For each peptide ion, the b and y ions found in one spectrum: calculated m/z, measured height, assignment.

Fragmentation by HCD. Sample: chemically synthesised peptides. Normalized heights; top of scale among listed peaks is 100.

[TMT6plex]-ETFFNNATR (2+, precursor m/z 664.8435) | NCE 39
607.329 100 = b3
175.119 91 = y1
359.213 64 = b1
970.474 58 = y8
868.440 57 = b5
460.260 55 = b2
754.397 51 = b4
869.426 50 = y7
982.483 38 = b6
461.247 18 = y4
722.358 18 = y6
347.204 15 = y3
1053.520 14 = b7
575.290 13 = y5
276.167 10 = y2

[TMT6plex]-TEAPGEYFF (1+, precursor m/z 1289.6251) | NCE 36
460.260 100 = b2
531.298 41 = b3
814.414 24 = b6
331.218 21 = b1
685.372 8 = b5
977.478 7 = b7
628.350 5 = b4
759.335 3 = y6
313.155 2 = y2
1124.546 2 = b8

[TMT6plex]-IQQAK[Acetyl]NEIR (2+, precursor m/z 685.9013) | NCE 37
288.203 100 = y2
175.119 78 = y1
343.254 54 = b1
471.313 33 = b2
670.409 32 = b4
599.371 30 = b3
1028.548 19 = y8
840.514 17 = b5
531.289 10 = y4
1083.600 10 = b7
900.490 9 = y7
1196.684 9 = b8
954.557 8 = b6
772.431 6 = y6
417.246 5 = y3
542.303 5 = b7^2
701.394 5 = y5

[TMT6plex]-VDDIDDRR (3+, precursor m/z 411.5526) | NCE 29
223.627 100 = y3^2
337.683 66 = y5^2
559.292 57 = b3
166.114 46 = y2^2
787.404 31 = b5
175.119 14 = y1
444.266 14 = b2
395.196 13 = y6^2
902.430 8 = b6
331.220 3 = y2
281.141 2 = y4^2
329.239 2 = b1
529.769 2 = b7^2
561.274 2 = y4
672.377 2 = b4

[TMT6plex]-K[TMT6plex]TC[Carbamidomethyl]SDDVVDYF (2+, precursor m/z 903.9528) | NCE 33
583.300 100 = b6^2
739.882 69 = b9^2
632.834 29 = b7^2
525.786 17 = b5^2
682.368 14 = b8^2
1165.592 7 = b6
329.150 5 = y2
821.413 4 = b10^2
587.428 3 = b1
1264.661 3 = b7
166.086 2 = y1
1050.565 2 = b5
1478.756 2 = b9
1363.729 1 = b8

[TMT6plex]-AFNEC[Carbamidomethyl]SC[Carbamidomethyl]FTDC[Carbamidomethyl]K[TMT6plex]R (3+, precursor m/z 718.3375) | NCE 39
346.707 100 = y3^2
301.207 60 = b1
175.119 45 = y1
691.361 31 = b4
562.319 30 = b3
448.276 27 = b2
692.407 17 = y3
851.392 11 = b5
989.947 11 = b12^2
731.826 10 = y9^2
404.221 9 = y4^2
926.903 8 = y12^2
938.424 8 = b6
853.368 7 = y11^2
266.692 6 = y2^2
807.434 5 = y4
908.482 5 = y5
1055.551 5 = y6
1098.455 5 = b7
454.745 4 = y5^2
528.279 4 = y6^2
651.810 4 = y8^2
796.347 4 = y10^2
1462.644 4 = y9
608.294 3 = y7^2
1302.613 3 = y8
1461.598 3 = b10
532.377 2 = y2
1215.581 2 = y7
1245.523 2 = b8

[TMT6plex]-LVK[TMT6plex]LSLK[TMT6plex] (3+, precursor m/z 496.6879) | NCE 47
343.254 100 = b1
376.276 65 = y1
576.392 50 = y3
442.323 48 = b2
689.476 31 = y4
489.360 29 = y2
400.294 17 = b3^2
500.352 15 = b5^2
456.836 11 = b4^2
573.405 11 = y6^2
523.871 10 = y5^2
799.581 4 = b3
556.894 2 = b6^2
999.697 2 = b5
912.665 1 = b4

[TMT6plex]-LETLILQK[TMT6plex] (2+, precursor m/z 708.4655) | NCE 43
686.429 100 = b4
573.345 89 = b3
472.297 71 = b2
376.276 63 = y1
617.418 60 = y3
799.513 56 = b5
343.254 54 = b1
504.334 53 = y2
730.502 27 = y4
912.597 20 = b6
944.634 10 = y6
843.586 8 = y5
1073.677 8 = y7
1040.655 5 = b7

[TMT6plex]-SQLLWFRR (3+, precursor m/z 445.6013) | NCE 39
445.261 100 = b2
558.345 53 = b3
175.119 52 = y1
671.429 19 = b4
317.202 13 = b1
664.368 10 = y4
478.288 8 = y3
332.688 7 = y4^2
389.230 5 = y5^2
509.801 5 = y7^2
580.843 5 = b7^2
331.220 3 = y2
239.648 2 = y3^2
777.452 2 = y5
857.508 2 = b5
166.114 1 = y2^2

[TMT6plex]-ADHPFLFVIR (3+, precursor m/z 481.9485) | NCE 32
553.293 100 = b3
416.234 87 = b2
647.424 75 = y5
534.340 48 = y4
794.492 44 = y6
446.276 22 = y7^2
277.150 16 = b3^2
399.211 16 = b5^2
891.545 16 = y7
175.119 14 = y1
387.271 11 = y3
455.753 9 = b6^2
325.677 7 = b4^2
288.203 5 = y2
529.287 5 = b7^2
301.207 4 = b1
578.821 1 = b8^2

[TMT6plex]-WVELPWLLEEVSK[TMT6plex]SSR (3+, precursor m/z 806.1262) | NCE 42
644.361 100 = b3
757.445 84 = b4
416.250 39 = b1
515.318 28 = b2
830.467 15 = y12^2
1263.711 15 = y9
1040.577 14 = b6
1150.627 13 = y8
175.119 12 = y1
1021.584 12 = y7
446.774 11 = y6^2
892.541 11 = y6
793.473 9 = y5
511.296 7 = y7^2
632.359 7 = y9^2
1659.927 7 = y12
349.183 6 = y3
1376.795 6 = y10
688.901 5 = y10^2
854.497 5 = b5
887.009 4 = y13^2
1153.661 4 = b7
262.151 3 = y2
575.817 3 = y8^2
706.441 3 = y4
781.941 3 = y11^2
1001.065 2 = y15^2
1562.874 2 = y11
353.724 1 = y4^2
951.530 1 = y14^2
1121.630 1 = b15^2

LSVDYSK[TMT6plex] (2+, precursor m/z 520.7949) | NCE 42
463.308 100 = y2
626.371 61 = y3
741.398 54 = y4
376.276 46 = y1
201.123 33 = b2
840.466 8 = y5
927.498 4 = y6
415.219 3 = b4